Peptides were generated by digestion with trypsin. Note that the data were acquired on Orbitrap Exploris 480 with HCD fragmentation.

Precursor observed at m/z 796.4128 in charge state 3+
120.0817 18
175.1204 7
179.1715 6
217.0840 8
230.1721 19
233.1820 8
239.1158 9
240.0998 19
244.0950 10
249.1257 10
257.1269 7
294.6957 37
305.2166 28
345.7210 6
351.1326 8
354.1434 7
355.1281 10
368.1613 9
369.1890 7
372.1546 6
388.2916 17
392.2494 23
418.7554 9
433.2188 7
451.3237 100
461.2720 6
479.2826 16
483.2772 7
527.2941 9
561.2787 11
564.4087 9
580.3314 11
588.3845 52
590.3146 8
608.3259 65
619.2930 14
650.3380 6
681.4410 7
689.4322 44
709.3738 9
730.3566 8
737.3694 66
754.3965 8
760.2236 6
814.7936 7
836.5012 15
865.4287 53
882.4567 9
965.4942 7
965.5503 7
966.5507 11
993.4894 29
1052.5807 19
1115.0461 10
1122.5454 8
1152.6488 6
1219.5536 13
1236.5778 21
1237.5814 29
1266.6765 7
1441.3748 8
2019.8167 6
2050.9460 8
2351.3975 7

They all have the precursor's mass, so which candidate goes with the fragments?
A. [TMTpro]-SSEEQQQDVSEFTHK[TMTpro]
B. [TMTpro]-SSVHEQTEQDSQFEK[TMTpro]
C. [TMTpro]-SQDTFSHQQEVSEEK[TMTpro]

The peptide is [TMTpro]-SSEEQQQDVSEFTHK[TMTpro] (A). Count the b and y ions that match: 17 for A, 3 for B and 3 for C.

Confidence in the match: 99%
Assigned peaks: 451.3237 -> y1 +K[TMTpro], 588.3845 -> y2 +H, 294.6957 -> y2²⁺, 689.4322 -> y3 +T, 836.5012 -> y4 +F, 418.7554 -> y4²⁺, 965.5503 -> y5 +E, 483.2772 -> y5²⁺, 1052.5807 -> y6 +S, 1266.6765 -> y8 +DV, 392.2494 -> b1 +[TMTpro]-S, 479.2826 -> b2 +S, 608.3259 -> b3 +E, 737.3694 -> b4 +E, 865.4287 -> b5 +Q, 993.4894 -> b6 +Q, 1236.5778 -> b8 +QD, 461.2720 -> b2-H2O, 590.3146 -> b3-H2O, 1219.5536 -> b8-NH3, 580.3314 -> a3, 709.3738 -> a4, 965.4942 -> a6, 217.0840 -> internal SE, 239.1158 -> internal TH, 244.0950 -> internal QD, 249.1257 -> internal FT, 257.1269 -> internal QQ, 372.1546 -> internal QQD, 120.0817 -> imm. F, 305.2166 -> cleaved tag, 1237.5814 -> b8 M+1